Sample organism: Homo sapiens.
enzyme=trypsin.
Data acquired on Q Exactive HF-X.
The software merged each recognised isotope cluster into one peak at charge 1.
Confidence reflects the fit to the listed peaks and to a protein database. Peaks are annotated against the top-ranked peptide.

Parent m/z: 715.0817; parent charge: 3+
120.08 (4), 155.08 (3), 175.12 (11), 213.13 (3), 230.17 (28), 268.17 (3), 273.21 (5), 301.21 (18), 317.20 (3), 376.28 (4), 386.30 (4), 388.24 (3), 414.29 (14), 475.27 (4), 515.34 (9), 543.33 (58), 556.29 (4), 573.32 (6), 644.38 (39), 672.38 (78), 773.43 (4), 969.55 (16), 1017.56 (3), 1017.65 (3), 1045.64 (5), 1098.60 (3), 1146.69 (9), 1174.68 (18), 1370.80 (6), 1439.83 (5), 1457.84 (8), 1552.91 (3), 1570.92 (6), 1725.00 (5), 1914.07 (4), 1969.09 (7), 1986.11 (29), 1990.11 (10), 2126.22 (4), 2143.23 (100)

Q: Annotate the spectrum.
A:
175.12	y1+
573.32	y5+
773.43	y7+
969.55	y9+
1098.60	y10+
317.20	b1+
388.24	b2+
475.27	b3+
1045.64	b6+
1174.68	b7+
1370.80	b9+
1457.84	b10+
1570.92	b11+
1725.00	b13+
556.29	y5-NH3+
1439.83	b10-H2O+
1552.91	b11-H2O+
1017.65	a6+
1146.69	a7+
2143.23	prec+
268.17	internal LPG
230.17	whole tag

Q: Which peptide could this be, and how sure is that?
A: [+229.1629]-SASVNK[+229.1629]EPVSLPGIMR
Confidence: 0.99

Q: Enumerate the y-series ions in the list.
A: y1, y5, y7, y9 and y10.